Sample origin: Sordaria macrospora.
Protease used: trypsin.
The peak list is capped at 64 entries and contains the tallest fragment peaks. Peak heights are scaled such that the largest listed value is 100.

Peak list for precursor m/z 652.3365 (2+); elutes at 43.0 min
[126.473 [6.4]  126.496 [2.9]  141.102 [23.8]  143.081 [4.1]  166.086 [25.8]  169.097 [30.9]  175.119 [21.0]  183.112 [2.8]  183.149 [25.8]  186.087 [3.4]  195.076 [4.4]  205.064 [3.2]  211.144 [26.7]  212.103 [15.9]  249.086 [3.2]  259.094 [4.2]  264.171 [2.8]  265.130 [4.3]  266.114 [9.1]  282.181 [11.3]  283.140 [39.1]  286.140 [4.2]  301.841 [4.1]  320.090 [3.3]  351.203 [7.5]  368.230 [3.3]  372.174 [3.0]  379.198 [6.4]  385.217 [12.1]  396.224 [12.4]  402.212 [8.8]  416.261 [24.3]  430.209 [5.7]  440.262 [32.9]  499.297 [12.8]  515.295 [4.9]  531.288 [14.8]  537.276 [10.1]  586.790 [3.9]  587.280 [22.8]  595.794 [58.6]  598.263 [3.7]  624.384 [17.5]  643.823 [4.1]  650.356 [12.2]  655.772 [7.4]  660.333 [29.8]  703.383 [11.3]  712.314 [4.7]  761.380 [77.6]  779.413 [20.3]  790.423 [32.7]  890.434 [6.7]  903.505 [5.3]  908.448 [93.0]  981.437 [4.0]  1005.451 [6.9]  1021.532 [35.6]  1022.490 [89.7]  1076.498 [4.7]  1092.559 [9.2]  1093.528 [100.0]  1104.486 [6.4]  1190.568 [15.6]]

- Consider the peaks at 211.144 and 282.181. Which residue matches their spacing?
  gap=71.037; residue=alanine (A); residue mass=71.037

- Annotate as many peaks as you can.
  175.119 y1 +R, 416.261 y3 +QL, 531.288 y4 +D, 660.333 y5 +E, 761.380 y6 +T, 908.448 y7 +F, 1022.490 y8 +N, 1093.528 y9 +A, 595.794 y10 2+ +P, 211.144 b2 +LP, 282.181 b3 +A, 396.224 b4 +N, 890.434 y7-H2O, 1076.498 y9-NH3, 586.790 y10-H2O 2+, 587.280 y10-NH3 2+, 264.171 b3-H2O, 379.198 b4-NH3, 183.149 a2, 368.230 a4, 643.823 precursor-NH3 2+, 141.102 internal PA-CO, 169.097 internal PA, 186.087 internal AN, 283.140 internal PAN, 430.209 internal PANF

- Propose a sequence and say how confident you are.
  LPANFTEDQLR
Posterior probability: 99%
Not ruled out: none in contention

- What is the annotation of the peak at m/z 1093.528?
  For m/z 1093.528, the assignment is y9: the last 9 residues (ANFTEDQLR), charge 1+.

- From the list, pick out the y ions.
  y1, y3, y4, y5, y6, y7, y8, y9 and y10.

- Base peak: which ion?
  m/z 1093.528 represents y9, namely the last 9 residues (ANFTEDQLR), charge 1+.

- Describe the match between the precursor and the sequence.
  theoretical_mz=652.3357; error=+1.3 ppm.